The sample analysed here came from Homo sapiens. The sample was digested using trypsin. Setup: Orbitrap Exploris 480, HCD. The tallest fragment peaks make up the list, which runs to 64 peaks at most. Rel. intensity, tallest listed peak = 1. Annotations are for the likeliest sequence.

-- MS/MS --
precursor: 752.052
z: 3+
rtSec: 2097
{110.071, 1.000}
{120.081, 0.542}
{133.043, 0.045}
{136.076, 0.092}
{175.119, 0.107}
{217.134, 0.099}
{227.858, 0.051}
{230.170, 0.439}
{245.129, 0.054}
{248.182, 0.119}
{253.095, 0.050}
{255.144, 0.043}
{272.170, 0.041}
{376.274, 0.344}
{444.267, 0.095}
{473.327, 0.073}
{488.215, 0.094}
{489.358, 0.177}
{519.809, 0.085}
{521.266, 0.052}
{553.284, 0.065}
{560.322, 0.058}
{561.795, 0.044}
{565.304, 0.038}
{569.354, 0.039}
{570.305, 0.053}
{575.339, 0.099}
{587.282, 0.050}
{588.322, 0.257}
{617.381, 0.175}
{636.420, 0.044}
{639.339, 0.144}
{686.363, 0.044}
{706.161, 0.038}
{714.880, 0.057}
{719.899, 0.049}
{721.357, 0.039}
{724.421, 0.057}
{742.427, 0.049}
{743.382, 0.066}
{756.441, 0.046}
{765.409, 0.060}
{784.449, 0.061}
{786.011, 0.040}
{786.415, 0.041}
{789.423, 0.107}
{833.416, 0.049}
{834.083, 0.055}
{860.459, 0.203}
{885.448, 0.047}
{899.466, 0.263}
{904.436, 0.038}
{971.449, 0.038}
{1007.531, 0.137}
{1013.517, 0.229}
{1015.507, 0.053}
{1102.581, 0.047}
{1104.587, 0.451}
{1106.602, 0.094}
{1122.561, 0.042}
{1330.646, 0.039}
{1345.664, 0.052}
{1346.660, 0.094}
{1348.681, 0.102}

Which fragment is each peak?
175.119: y1 +R
272.170: y2 +P
617.381: y5 +VVF
789.423: y7 +GD
860.459: y8 +A
1007.531: y9 +F
1104.587: y10 +P
444.267: b2 +(tmt)-VN(deam)
588.322: b4 +GS
784.449: b6 +PV
899.466: b7 +D
1013.517: b8 +N
255.144: y2-NH3
570.305: b4-H2O
560.322: a4
756.441: a6
217.134: int PF-CO
245.129: int PF
488.215: int PFAGD
587.282: int PFAGDV
110.071: imm. H
120.081: imm. F
230.170: cleaved tag

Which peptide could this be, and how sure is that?
(tmt)-VN(deam)GSPVDNHPFAGDVVFPR [very high]

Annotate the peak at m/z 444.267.
The m/z 444.267 peak is b2, meaning the first 2 residues (VN), charge 1+.

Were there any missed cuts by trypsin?
Missed sites: 0.

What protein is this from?
Neural cell adhesion molecule L1-like protein (CHL1, O00533), residues 366 to 384.

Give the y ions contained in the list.
y1, y2, y5, y7, y8, y9 and y10.